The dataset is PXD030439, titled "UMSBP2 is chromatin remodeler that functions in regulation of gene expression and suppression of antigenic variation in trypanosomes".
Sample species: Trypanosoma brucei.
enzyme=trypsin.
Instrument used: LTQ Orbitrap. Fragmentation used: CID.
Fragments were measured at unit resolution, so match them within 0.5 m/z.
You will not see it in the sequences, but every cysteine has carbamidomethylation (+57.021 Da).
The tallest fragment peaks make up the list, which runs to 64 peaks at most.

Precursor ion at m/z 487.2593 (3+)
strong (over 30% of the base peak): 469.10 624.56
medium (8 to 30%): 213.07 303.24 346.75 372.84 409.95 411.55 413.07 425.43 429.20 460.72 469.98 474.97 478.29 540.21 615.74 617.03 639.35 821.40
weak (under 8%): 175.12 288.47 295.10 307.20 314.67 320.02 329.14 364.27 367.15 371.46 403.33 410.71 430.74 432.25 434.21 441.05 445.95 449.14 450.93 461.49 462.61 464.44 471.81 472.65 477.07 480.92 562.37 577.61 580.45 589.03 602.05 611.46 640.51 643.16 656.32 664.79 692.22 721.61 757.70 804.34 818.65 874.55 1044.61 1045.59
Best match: LVAGAGAVEM[Oxidation]ELQR
Assignment confidence: 99%
Formula: C61H106N18O21S | Theoretical neutral mass: 1458.7501 Da | Precursor mass error: +4.1 ppm | Share of listed intensity explained: 52% | Backbone bonds with an ion: 8 of 13 | Precursor neutral mass: 1458.756 Da | Stretches of unproven order: L1-V2, A3-G6, M10-E11
Peak labels: 175.12 y1 | 213.07 b2 | 303.24 y2 | 346.75 y5^2 | 411.55 y6^2 | 460.72 y7^2 | 469.10 b6 | 469.98 b6+i | 540.21 b7 | 615.74 y12-17^2 or y12-18^2 | 624.56 y12^2 | 639.35 b8 | 640.51 b8+i | 692.22 y5 | 804.34 y6-17 | 821.40 y6 | 1044.61 b11